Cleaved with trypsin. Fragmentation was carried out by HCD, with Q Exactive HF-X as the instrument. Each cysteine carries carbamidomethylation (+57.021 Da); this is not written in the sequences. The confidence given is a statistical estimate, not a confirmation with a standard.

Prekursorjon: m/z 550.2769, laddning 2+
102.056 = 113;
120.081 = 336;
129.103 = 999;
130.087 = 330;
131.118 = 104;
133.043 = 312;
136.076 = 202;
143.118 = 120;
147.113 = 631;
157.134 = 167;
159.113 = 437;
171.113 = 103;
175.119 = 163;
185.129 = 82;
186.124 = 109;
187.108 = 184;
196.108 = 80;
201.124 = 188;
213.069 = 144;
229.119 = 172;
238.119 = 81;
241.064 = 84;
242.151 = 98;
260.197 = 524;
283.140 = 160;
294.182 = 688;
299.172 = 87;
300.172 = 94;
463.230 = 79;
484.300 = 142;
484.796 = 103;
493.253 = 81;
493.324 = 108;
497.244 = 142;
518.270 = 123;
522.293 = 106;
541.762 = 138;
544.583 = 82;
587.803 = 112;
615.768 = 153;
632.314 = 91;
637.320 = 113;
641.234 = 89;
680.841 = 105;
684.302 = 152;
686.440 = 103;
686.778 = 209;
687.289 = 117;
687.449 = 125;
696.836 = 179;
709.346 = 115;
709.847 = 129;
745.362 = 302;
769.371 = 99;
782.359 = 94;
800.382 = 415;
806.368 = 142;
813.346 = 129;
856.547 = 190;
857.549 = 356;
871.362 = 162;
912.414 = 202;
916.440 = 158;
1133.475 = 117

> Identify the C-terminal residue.
Lysine [K].

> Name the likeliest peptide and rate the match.
- NGKYDLDFK (99%)

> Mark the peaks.
y1-H2O = 129.103; y2 = 294.182; y1 = 147.113; y6 = 800.382; immonium F = 120.081; y1-NH3 = 130.087; immonium Y = 136.076; b3-NH3 = 283.140; b7 = 806.368; parent-NH3(2+) = 541.762; y5 = 637.320; y4 = 522.293; y8(2+) = 493.253; b4 = 463.230

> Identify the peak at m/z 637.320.
It is y5 at m/z 637.320: the last 5 residues (DLDFK), charge 1+.